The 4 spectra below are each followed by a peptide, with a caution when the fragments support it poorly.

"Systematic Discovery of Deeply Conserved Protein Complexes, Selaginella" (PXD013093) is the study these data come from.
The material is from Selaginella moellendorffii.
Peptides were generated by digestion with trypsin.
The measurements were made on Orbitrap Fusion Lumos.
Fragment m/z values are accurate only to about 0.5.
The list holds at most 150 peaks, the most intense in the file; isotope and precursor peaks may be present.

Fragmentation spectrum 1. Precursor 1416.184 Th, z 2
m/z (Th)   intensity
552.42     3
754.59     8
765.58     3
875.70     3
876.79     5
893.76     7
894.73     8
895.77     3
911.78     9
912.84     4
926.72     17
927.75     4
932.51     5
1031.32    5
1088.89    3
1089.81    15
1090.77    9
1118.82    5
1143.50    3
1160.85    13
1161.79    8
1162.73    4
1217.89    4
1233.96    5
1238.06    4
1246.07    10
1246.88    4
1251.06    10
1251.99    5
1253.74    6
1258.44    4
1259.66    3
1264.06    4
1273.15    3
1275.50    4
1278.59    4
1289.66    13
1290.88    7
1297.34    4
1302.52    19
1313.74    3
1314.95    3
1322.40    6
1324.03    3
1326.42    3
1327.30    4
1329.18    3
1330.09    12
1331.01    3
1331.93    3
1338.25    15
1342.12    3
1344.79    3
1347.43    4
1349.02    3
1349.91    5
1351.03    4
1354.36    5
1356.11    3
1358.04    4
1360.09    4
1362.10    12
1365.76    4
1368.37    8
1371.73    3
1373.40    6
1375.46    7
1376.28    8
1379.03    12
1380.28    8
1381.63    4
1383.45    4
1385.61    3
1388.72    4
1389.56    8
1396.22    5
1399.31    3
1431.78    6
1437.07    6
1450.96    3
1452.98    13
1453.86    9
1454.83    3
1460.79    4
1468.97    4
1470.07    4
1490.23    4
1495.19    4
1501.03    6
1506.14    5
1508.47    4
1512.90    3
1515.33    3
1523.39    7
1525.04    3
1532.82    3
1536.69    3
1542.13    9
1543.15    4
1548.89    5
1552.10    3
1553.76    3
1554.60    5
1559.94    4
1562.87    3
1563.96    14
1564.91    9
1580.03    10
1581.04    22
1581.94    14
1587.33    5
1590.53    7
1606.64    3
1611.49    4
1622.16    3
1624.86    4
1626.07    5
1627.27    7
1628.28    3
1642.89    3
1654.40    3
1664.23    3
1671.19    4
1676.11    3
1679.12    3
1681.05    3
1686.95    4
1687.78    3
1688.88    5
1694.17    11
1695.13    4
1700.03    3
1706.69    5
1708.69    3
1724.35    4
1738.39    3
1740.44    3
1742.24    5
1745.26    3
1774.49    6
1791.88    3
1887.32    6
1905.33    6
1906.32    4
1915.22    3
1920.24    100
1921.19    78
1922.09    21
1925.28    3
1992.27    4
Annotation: 754.59 y6 | 926.72 y8 | 1089.81 y9 | 1160.85 y10 | 1452.98 y12 | 1581.04 y13 | 1694.17 y14 | 1920.24 y16 | 1246.07 y22 2+ | 1302.52 y23 2+ | 911.78 b10 | 1251.06 b13 | 1379.03 b14 | 1542.13 b15 | 1671.19 b16 | 1742.24 b17 | 1905.33 b18 | 1563.96 y13-NH3 | 1676.11 y14-H2O | 893.76 b10-H2O | 894.73 b10-NH3 | 1233.96 b13-NH3 | 1362.10 b14-NH3 | 1525.04 b15-NH3 | 1887.32 b18-H2O | 895.77 b10-NH3 iso1 | 912.84 b10 iso1 | 927.75 y8 iso1 | 1090.77 y9 iso1 | 1161.79 y10 iso1 | 1251.99 b13 iso1 | 1453.86 y12 iso1 | 1543.15 b15 iso1 | 1564.91 y13-NH3 iso1 | 1581.94 y13 iso1 | 1695.13 y14 iso1 | 1906.32 b18 iso1 | 1921.19 y16 iso1
Candidate: GVAIGNGLTQPEIQYEAYGDYALEMK with an M+1 precursor (confidence 75%) or GVAIGN[Deamidated]GLTQPEIQYEAYGDYALEMK (confidence 10%)
A deamidated peptide is hard to tell from a heavier isotope of the unmodified one.

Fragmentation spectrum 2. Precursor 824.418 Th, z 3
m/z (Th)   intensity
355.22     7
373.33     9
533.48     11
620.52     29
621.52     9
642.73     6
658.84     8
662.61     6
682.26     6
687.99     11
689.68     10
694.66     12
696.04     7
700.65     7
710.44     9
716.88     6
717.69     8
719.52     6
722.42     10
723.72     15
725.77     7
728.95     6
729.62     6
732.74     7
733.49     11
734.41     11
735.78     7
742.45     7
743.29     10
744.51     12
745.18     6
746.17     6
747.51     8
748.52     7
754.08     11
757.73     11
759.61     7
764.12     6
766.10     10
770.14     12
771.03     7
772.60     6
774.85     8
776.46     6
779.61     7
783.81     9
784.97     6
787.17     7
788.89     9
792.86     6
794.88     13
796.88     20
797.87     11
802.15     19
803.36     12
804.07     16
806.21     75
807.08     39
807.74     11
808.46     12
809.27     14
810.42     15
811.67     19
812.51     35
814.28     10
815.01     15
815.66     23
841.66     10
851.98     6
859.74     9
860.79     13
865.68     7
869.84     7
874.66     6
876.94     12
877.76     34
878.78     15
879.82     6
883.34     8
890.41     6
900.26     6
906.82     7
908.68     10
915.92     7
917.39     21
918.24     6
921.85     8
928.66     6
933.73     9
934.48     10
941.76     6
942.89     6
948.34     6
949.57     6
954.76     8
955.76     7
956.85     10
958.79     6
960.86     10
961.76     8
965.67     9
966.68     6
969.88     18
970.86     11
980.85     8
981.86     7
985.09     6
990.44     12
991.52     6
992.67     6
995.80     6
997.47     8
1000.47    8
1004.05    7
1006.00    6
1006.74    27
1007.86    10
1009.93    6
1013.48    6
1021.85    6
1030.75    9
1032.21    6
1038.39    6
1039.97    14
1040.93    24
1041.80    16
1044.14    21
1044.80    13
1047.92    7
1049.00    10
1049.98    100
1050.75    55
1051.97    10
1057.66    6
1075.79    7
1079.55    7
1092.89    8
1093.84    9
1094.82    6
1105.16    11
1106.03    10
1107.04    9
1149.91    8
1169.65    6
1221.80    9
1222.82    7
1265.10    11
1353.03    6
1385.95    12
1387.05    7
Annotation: 533.48 y5 | 620.52 y6 | 733.49 y7 | 877.76 y9 | 1006.74 y10 | 689.68 y14 2+ | 1049.98 y20 2+ | 373.33 b4 | 865.68 b8 | 1093.84 b10 | 969.88 b19 2+ | 1049.00 b21 2+ | 1105.16 b22 2+ | 621.52 y6 iso1 | 878.78 y9 iso1 | 1007.86 y10 iso1 | 1094.82 b10 iso1
Candidate: ASTIPTFFDISNGLEGSLSSALDK with an M+1 precursor (confidence 75%) or ASTIPTFFDISN[Deamidated]GLEGSLSSALDK (confidence 10%)
A deamidated peptide is hard to tell from a heavier isotope of the unmodified one.

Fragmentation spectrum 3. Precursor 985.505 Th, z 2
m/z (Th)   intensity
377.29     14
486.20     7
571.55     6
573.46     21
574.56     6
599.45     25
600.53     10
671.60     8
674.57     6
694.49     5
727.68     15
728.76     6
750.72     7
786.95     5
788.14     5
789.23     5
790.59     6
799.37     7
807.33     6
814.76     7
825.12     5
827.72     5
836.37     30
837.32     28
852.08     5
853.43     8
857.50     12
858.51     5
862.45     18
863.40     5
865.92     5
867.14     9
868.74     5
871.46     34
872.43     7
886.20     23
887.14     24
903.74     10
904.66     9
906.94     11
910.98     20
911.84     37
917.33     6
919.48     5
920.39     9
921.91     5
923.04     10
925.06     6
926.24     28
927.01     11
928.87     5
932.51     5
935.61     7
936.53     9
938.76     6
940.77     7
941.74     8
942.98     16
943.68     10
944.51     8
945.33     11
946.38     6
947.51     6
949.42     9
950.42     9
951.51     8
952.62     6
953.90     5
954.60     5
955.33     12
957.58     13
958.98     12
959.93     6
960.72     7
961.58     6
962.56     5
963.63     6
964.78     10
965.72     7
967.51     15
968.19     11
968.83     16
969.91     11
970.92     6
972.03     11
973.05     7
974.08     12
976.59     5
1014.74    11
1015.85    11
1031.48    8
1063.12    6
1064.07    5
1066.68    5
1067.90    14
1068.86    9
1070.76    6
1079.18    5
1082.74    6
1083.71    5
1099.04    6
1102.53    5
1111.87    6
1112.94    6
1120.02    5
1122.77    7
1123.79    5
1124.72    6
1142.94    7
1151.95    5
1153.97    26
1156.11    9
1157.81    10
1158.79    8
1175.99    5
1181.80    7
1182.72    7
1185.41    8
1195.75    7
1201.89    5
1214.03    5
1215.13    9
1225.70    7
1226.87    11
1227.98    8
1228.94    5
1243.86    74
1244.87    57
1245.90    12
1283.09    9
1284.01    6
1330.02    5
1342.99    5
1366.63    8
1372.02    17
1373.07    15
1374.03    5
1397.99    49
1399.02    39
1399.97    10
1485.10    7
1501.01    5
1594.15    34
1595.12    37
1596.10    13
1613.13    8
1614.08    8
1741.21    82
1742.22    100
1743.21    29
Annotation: 377.29 y3 | 573.46 y5 | 903.74 y8 | 1243.86 y12 | 1372.02 y13 | 1485.10 y14 | 599.45 b5 | 727.68 b6 | 968.83 b9 | 1067.90 b10 | 1181.80 b11 | 1283.09 b12 | 1397.99 b13 | 1594.15 b15 | 1741.21 b16 | 671.60 y6-NH3 | 1226.87 y12-NH3 | 571.55 a5 | 574.56 y5 iso1 | 600.53 b5 iso1 | 728.76 b6 iso1 | 969.91 b9 iso1 | 1068.86 b10 iso1 | 1227.98 y12-NH3 iso1 | 1244.87 y12 iso1 | 1284.01 b12 iso1 | 1373.07 y13 iso1 | 1399.02 b13 iso1 | 1595.12 b15 iso1 | 1742.22 b16 iso1
Candidate: WADILKPGSVNTDPVFPN (confidence 99%)

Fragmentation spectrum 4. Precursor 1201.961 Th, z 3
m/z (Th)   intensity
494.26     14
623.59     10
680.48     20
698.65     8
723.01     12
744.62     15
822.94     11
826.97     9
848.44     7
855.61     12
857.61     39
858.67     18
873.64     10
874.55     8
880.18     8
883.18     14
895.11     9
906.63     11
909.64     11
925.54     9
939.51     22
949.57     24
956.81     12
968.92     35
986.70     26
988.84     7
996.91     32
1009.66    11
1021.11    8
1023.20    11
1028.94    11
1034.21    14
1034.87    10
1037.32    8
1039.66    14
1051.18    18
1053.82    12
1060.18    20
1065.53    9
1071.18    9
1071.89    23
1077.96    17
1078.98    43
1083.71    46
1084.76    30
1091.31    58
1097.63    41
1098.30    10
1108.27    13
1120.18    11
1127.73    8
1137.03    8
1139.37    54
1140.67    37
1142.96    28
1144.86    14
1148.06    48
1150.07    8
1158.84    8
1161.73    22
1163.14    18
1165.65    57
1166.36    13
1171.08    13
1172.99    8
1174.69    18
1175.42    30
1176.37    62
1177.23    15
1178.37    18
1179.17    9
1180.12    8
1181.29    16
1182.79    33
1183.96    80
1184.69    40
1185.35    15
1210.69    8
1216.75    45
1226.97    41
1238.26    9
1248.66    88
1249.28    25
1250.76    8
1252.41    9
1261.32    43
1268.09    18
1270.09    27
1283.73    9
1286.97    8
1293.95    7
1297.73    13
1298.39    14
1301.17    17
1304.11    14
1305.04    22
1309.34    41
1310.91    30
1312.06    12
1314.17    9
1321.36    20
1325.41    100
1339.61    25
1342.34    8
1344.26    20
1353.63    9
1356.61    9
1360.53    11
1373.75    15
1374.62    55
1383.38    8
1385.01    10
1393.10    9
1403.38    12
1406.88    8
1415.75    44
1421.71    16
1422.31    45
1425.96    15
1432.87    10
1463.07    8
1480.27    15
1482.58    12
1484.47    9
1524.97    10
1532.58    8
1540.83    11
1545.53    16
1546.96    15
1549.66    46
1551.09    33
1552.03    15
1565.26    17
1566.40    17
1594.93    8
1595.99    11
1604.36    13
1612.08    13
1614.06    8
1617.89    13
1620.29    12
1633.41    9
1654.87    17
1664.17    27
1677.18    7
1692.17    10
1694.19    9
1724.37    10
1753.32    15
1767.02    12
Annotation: 494.26 y4 | 680.48 y6 | 909.64 y8 | 1083.71 y10 | 1182.79 y11 | 1310.91 y12 | 1767.02 y16 | 1325.41 y24 2+ | 1532.58 y28 2+ | 744.62 b8 | 857.61 b9 | 1620.29 b31 2+ | 1406.88 y13-NH3 | 1250.76 b13-NH3 | 996.91 y9 or y18 2+ | 858.67 b9 iso1 | 1084.76 y10 iso1 | 1312.06 y12 iso1
Candidate: IQGIGAGFIPSILDVEILDEVIQVSSNDSVEM[Oxidation]AK with an M+1 precursor (confidence 75%) or IQ[Deamidated]GIGAGFIPSILDVEILDEVIQVSSNDSVEM[Oxidation]AK (confidence 5%)
A deamidated peptide is hard to tell from a heavier isotope of the unmodified one.